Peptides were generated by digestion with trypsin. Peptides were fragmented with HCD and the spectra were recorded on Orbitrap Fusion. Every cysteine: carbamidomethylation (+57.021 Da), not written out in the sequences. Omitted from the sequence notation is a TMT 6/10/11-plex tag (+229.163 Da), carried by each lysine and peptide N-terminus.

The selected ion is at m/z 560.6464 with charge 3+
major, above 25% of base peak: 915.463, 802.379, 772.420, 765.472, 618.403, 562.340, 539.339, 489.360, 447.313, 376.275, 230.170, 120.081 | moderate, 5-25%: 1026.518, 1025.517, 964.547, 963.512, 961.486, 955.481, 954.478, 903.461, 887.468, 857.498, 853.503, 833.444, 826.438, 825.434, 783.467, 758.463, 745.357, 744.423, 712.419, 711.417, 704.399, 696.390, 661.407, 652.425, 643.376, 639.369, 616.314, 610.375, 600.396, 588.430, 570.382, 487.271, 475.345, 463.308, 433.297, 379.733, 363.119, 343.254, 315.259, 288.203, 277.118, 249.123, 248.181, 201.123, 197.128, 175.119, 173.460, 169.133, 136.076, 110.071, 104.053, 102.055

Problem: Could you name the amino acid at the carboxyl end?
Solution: Lysine [K].

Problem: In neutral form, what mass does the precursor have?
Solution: 1678.917 Da; that is (m/z − 1.00728) times 3.

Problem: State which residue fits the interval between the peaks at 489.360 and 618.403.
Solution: The two peaks differ by 129.043; this matches glutamate (E), residue mass 129.043.

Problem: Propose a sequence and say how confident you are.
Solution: ADAEEGIFEIK
Probability: 0.99

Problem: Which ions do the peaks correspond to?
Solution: y1 376.275 | y2 489.360 | y3 618.403 | y4 765.472 | b3 487.271 | b4 616.314 | b5 745.357 | b6 802.379 | b7 915.463 | y3-H2O 600.396 | a7 887.468 | imm E 102.055 | imm F 120.081 | cleaved tag 230.170
Likely also present: YFVGEEALYK [z=3] - y2 539.339 | b3 639.369 | y3 652.425 | b4 696.390 | b5 825.434 | b6 954.478 | b7 1025.517